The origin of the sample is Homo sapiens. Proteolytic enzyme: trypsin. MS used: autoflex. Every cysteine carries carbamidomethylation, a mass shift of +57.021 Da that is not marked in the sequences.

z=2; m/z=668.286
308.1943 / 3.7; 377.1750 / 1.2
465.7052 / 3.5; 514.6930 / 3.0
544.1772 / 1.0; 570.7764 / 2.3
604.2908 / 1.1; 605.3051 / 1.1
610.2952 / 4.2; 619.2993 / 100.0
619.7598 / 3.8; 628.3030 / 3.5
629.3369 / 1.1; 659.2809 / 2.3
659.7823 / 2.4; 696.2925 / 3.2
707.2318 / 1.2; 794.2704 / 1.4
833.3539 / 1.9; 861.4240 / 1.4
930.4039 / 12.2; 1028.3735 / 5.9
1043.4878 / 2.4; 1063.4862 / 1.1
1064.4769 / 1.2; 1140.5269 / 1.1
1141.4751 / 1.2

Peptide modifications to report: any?
Yes. Modification list: phosphorylation on S8.

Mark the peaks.
377.1750: y3 +SDR; 544.1772: y4 +S(+79.97); 707.2318: y5 +Y; 794.2704: y6 +S; 1028.3735: y8 +PH; 514.6930: y8^2+; 1141.4751: y9 +I; 619.7598: y10^2+ +P; 308.1943: b3 +PPI; 629.3369: b6 +PHS; 696.2925: y6-98; 833.3539: y7-98; 930.4039: y8-98; 465.7052: y8-98^2+; 1043.4878: y9-98; 1140.5269: y10-98; 570.7764: y10-98^2+; 861.4240: b8-98; 1063.4862: b10-98; 619.2993: prec-98^2+; 659.2809: prec-18^2+; 659.7823: prec-17^2+

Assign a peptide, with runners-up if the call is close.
{"PPIPHSYS(+79.97)SDR": "95%"}

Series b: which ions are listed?
b3 and b6.

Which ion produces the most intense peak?
The peak at m/z 619.2993 is prec-98^2+: the whole peptide after loss of phosphoric acid.